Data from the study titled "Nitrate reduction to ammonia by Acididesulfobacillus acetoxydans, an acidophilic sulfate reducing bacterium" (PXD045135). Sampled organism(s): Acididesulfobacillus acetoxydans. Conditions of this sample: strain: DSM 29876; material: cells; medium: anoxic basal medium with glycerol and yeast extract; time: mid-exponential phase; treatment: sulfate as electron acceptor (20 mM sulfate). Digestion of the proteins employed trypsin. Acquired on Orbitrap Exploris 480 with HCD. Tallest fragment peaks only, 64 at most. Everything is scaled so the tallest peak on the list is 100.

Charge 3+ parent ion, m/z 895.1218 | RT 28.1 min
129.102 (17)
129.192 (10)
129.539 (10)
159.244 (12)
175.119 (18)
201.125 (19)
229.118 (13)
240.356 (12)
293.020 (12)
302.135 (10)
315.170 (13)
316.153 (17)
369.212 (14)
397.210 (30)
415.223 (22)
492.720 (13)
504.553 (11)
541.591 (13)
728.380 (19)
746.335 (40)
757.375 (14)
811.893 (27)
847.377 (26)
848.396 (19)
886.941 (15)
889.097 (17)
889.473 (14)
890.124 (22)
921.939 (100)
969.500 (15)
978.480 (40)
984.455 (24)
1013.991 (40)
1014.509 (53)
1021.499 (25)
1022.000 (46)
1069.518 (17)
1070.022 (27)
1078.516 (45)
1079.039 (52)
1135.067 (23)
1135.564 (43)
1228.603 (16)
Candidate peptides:
1) LDSVIEALGYGPDKAGIHTPEESER (confidence 0.99)
Mods: none
Elemental formula: C116H183N31O42
Theoretical neutral mass: 2682.3137 Da
Mass error: +11.1 ppm
Intensity explained: 62%
Bonds covered: 12 of 24
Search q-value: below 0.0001
From protein: DUF2089 domain-containing protein (DEACI_0704, A0A8S0Y1X3)
Position in protein: 78-102
Species: Acididesulfobacillus acetoxydans
Residues the ladder does not order: L1-D2, G9-Y10, G11-I17, P20-E24
Peaks accounted for:
m/z 175.12: y1
m/z 201.13: a2
m/z 229.12: b2
m/z 302.14: DSV internal
m/z 316.15: b3
m/z 397.21: b4-H2O
m/z 415.22: b4
m/z 492.72: y8(2+)
m/z 728.38: b7
m/z 746.34: y6
m/z 811.89: y15(2+)
m/z 847.38: y7
m/z 889.10: p-H2O(3+)
m/z 921.94: y17(2+)
m/z 969.50: b19(2+)
m/z 978.48: y18(2+)
m/z 984.46: y8
m/z 1013.99: y19(2+)
m/z 1069.52: y20-H2O(2+)
m/z 1070.02: y20-NH3(2+)
m/z 1078.52: y20(2+)
m/z 1135.07: y21(2+)
m/z 1135.56: y21(2+) iso1